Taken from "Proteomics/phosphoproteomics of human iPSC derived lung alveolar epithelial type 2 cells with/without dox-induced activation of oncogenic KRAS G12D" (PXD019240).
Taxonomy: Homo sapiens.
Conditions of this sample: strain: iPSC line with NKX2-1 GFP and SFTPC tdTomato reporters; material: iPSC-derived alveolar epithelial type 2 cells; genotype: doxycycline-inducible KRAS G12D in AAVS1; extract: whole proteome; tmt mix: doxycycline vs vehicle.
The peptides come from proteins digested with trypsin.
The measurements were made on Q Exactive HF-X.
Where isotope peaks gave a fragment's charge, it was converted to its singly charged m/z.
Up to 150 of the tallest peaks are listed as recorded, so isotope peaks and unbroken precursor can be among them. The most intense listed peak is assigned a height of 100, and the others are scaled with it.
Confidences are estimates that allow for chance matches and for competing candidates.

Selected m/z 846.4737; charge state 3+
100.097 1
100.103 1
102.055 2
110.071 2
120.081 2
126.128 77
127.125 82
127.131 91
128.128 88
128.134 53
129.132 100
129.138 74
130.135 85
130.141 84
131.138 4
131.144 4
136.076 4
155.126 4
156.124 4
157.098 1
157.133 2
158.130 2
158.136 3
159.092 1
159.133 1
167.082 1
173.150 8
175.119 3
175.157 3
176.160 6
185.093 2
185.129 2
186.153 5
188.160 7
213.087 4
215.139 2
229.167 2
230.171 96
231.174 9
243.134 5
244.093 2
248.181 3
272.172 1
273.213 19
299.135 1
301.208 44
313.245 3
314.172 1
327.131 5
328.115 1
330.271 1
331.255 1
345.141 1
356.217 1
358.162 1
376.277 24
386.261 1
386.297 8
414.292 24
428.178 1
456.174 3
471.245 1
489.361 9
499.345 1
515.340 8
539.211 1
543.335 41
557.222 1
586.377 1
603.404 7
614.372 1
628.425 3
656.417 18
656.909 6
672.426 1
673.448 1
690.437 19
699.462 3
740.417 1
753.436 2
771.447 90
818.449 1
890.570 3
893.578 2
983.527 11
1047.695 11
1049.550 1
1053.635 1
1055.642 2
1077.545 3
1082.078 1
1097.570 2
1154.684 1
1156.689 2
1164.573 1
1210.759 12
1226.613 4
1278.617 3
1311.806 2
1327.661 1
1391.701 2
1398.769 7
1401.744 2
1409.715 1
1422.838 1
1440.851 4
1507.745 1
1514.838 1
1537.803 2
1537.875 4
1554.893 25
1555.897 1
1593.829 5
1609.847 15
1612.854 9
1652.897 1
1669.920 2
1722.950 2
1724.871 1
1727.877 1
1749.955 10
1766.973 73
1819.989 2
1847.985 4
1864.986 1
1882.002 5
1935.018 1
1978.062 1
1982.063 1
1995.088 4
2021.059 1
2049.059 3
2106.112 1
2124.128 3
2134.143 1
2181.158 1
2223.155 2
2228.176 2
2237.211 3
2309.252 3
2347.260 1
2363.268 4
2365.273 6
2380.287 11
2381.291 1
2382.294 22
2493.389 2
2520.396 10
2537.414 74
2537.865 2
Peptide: (+229.16)-ALELDPDNETYK(+229.16)SNLK(+229.16)
Estimated probability: 99%
PTMs: a TMT 6/10/11-plex tag on the N-terminus, a TMT 6/10/11-plex tag on K12 and a TMT 6/10/11-plex tag on K16 | Calculated mass: 2536.3993 Da | Precursor mass error: -0.0 ppm | Share of listed intensity explained: 87% | Bonds covered: 15 of 15 | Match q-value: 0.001 | Protein match: Small glutamine-rich tetratricopeptide repeat-containing protein alpha (SGTA, O43765) | Position in protein: 185-200 | Organism: Homo sapiens | Measured neutral mass: 2536.399 Da
Ion assignments:
102.055  imm(E)
126.128  reporter
127.125  reporter
127.131  reporter
128.128  reporter
128.134  reporter
129.132  reporter
129.138  reporter
130.135  reporter
130.141  reporter
131.138  reporter
131.144  reporter
136.076  imm(Y)
185.093  internal DP-CO
213.087  internal DP
215.139  internal LE-CO
230.171  tag ion
231.174  tag ion isotope
243.134  internal LE
244.093  internal NE
273.213  a1
301.208  b1
327.131  internal PDN
328.115  internal DPD
345.141  internal NET
356.217  internal LEL
358.162  internal ELD
376.277  y1
386.297  a2
414.292  b2
456.174  internal PDNE
471.245  internal LELD
489.361  y2
515.340  a3
543.335  b3
557.222  internal PDNET
586.377  y3-NH3
603.404  y3
628.425  a4
656.417  b4
672.426  y4-H2O
690.437  y4
753.436  b5-H2O
771.447  b5
983.527  b7
1047.695  y5
1097.570  b8
1210.759  y6
1226.613  b9
1311.806  y7
1327.661  b10
1422.838  y8-H2O
1440.851  y8
1537.875  y9-NH3
1554.893  y9
1555.897  y9 isotope
1652.897  y10-NH3
1669.920  y10
1749.955  y11-NH3
1766.973  y11
1819.989  a12
1847.985  b12
1864.986  y12-NH3
1882.002  y12
1935.018  b13
1978.062  y13-NH3
1995.088  y13
2021.059  a14
2049.059  b14
2106.112  y14-H2O
2124.128  y14
2237.211  y15
2537.414  precursor